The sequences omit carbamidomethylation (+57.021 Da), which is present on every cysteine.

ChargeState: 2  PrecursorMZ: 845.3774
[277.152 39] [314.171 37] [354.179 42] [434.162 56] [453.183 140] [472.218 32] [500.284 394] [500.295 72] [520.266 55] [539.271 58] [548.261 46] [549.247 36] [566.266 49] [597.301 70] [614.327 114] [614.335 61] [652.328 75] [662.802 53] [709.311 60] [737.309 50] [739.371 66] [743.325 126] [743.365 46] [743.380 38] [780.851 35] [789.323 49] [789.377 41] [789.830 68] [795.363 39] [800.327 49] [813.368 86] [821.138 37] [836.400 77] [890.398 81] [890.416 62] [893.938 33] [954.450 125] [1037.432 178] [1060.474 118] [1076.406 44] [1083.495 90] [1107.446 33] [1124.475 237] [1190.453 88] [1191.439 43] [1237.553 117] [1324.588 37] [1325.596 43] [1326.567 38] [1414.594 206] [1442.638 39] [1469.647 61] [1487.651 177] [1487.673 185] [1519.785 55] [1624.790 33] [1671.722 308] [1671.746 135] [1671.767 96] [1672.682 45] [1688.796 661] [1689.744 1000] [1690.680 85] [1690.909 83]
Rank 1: MAYSLSM[Oxidation]M[Oxidation]ENPQQK
Certainty: high, 99%
PTMs: oxidation on M7 and oxidation on M8
Formula: C69H112N18O25S3
Error: +11.5 ppm
Cleavages seen: 9 of 13
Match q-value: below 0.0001
Neutral mass: 1688.740 Da
Order taken from the database: M1-A2, P11-K14
Matched peaks: y4 500.284 | y5 614.327 | y6 743.365 | y7 890.398 | y8 1037.432 | y9 1124.475 | y10 1237.553 | y11 1324.588 | y11++ 662.802 | y12 1487.651 | b4 453.183 | b5 566.266 | b7 800.327 | b9 1076.406 | b10 1190.453 | y5-NH3 597.301 | y9-CH4SO 1060.474 | y9-NH3 1107.446 | y12-H2O 1469.647 | b5-H2O 548.261 | prec-CH4SO++ 813.368 | PQQ internal 354.179 | y11 isotope 1325.596

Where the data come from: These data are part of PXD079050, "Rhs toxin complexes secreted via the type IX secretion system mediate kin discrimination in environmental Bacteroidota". Organism(s): Chryseobacterium nematophagum. Sample details: material: culture supernatant (secreted proteins); time: overnight culture; extract: TCA precipitation. The protein sample was treated with trypsin for digestion. The instrument was timsTOF HT.